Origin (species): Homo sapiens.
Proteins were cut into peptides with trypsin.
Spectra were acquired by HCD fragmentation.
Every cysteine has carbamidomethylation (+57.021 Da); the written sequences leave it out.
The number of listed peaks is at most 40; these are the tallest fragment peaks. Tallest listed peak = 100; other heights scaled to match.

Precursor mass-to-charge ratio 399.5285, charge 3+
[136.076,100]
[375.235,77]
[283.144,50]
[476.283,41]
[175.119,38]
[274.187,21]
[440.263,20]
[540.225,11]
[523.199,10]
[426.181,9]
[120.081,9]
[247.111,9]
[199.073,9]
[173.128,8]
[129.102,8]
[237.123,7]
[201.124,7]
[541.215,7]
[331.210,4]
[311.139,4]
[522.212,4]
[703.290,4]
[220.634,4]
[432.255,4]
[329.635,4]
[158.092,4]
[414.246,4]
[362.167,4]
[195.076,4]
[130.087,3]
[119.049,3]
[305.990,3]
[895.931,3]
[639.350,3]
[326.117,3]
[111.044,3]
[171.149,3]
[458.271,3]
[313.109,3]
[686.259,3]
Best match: NPMTNYTTVR
Certainty: almost certain
Alternative assignments: nothing close
PTMs: none
Monoisotopic mass: 1195.5656 Da
Precursor error: -1.6 ppm
Share of listed intensity explained: 64%
Cleavages seen: 5 of 9
From protein: Sulfotransferase 1A2 (SULT1A2, P50226)
Location: 235-244
Organism: Homo sapiens
Precursor neutral mass: 1195.564 Da
Order not shown by the fragments: N1-N5
Annotated peaks:
mz,ion
136.076,Imm-Y
158.092,y1-NH3
173.128,internal-TV-CO
175.119,y1
195.076,b2-NH3
201.124,internal-TV
274.187,y2
326.117,b3-NH3
375.235,y3
426.181,b4-H2O
458.271,y4-H2O
476.283,y4
540.225,b5-H2O
639.350,y5
703.290,b6-H2O